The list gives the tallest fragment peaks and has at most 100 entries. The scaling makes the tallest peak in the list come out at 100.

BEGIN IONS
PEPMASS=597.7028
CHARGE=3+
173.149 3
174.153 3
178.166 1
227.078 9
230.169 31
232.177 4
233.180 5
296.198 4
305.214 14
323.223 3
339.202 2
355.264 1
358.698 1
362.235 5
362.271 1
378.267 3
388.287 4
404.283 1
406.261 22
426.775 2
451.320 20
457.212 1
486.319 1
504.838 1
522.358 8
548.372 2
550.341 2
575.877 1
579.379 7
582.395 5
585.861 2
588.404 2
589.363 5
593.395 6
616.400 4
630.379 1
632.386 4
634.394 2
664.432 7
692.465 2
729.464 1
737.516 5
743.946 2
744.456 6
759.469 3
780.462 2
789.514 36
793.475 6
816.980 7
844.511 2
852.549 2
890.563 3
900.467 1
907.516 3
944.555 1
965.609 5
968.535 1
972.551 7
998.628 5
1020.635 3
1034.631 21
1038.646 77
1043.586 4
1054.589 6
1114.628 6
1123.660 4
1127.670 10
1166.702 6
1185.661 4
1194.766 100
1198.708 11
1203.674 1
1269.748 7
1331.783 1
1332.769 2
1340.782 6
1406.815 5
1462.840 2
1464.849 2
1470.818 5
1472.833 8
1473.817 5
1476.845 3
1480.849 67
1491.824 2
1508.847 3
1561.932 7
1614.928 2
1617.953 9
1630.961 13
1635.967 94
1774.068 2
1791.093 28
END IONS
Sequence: (tmtpro)-K(tmtpro)FNEAAAK(tmtpro), probability 90%
Molecular formula: C63[13C]21H138N14[15N]6O21; Error: -0.4 ppm; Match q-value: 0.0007; Residues the ladder does not order: none
Interpreted peaks:
y1: 451.320
y2: 522.358
y3: 593.395
y4: 664.432
y5: 793.475
y6: 907.516
y7: 1054.589
b1: 737.516
b3: 998.628
b4: 1127.670
b5: 1198.708
b6: 1269.748
b7: 1340.782
parent: 1791.093
cleaved tag: 305.214

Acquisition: The proteins underwent trypsin digestion. Instrument used: Orbitrap Exploris 480. These are deconvoluted peaks, so an ion of higher charge, the precursor included, can appear at its 1+ m/z.